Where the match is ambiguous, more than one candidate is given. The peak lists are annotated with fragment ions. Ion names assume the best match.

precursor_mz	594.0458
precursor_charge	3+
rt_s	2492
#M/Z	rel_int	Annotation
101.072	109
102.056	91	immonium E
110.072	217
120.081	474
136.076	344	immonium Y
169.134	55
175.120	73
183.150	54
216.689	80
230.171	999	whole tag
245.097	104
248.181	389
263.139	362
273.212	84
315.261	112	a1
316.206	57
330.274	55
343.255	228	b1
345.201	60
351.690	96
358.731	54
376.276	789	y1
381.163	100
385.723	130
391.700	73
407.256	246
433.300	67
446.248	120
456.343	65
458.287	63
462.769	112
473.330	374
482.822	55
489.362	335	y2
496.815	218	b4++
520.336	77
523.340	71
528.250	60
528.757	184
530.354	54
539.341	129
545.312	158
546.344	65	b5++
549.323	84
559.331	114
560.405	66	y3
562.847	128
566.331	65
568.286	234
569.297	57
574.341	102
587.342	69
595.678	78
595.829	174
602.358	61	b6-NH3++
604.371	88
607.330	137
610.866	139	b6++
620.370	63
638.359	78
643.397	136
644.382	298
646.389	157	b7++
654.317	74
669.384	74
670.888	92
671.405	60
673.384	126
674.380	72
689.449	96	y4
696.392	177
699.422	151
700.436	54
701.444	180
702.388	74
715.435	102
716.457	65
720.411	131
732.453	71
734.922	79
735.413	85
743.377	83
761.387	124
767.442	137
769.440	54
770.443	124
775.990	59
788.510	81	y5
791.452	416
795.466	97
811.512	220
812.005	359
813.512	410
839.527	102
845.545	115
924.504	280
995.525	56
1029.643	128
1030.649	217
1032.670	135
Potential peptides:
* [TMT6plex]-LK[TMT6plex]YEVEALK[TMT6plex] 0.99
PTMs: a TMT 6/10/11-plex tag on the N-terminus, a TMT 6/10/11-plex tag on K2 and a TMT 6/10/11-plex tag on K9
Molecular formula: C75[13C]12H145N14[15N]3O21
Calculated monoisotopic mass: 1779.1115 Da
Bond coverage: 6 of 8
Protein match: Nuclear distribution protein nudE-like 1 (Ndel1, Q78PB6)
Taxon: Rattus norvegicus
Order not shown by the fragments: K2-E4

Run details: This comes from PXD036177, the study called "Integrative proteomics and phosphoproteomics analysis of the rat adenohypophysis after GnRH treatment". Biological source: Rattus norvegicus. The digest was prepared with trypsin. For these measurements the instrument was Q Exactive HF and fragmentation was done by HCD.